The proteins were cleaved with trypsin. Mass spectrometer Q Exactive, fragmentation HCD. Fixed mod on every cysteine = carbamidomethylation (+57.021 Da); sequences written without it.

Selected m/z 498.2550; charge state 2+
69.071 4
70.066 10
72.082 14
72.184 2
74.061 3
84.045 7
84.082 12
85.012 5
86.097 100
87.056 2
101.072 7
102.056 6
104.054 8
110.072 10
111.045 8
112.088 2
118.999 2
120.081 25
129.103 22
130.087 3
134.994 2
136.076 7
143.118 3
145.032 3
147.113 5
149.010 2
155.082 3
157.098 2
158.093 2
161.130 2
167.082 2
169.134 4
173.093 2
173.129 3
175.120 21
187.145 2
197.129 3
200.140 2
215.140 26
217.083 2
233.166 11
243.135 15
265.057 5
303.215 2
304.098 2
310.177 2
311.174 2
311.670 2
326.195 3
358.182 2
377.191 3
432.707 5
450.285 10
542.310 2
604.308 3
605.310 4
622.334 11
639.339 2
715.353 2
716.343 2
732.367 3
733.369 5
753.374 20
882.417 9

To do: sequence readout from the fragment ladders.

The precursor's neutral mass is 994.495 Da, given m/z 498.2550 and charge 2+.

The y-ion series, read from the C-terminus, with a start of 19.018 (water plus a proton):
y1 175.120: +156.102 = R
y2 303.215: +128.095 = K
y3 450.285: +147.070 = F
y5 622.334: +172.049 = a gap that may be D + G (this step gives no order)
y6 753.374: +131.040 = M
y7 882.417: +129.043 = E
Difference between MH+ and the last y ion: 113.09 = L/I

These singly charged ions give only part of the sequence: LEM[gap 172.049]FKR. Mass does not tell L from I, so L stands for either.

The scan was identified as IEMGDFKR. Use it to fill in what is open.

172.049 = GD (calculated 172.048)
Total: 994.491 Da calculated, 994.495 Da from the precursor.

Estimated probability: 99%
Peak labels:
imm. L/I	86.097
a2	215.140
imm. F	120.081
y1	175.120
y6	753.374
b2	243.135
imm. K-NH3	84.082
y5	622.334
y3	450.285
y7	882.417
imm. M	104.054
imm. E-H2O	84.045
imm. E	102.056
y7-H2O++	432.707
y5-NH3	605.310
y6++	377.191
y5++	311.670
y1-NH3	158.093
int MGD	304.098
y2	303.215
imm. R-NH3	112.088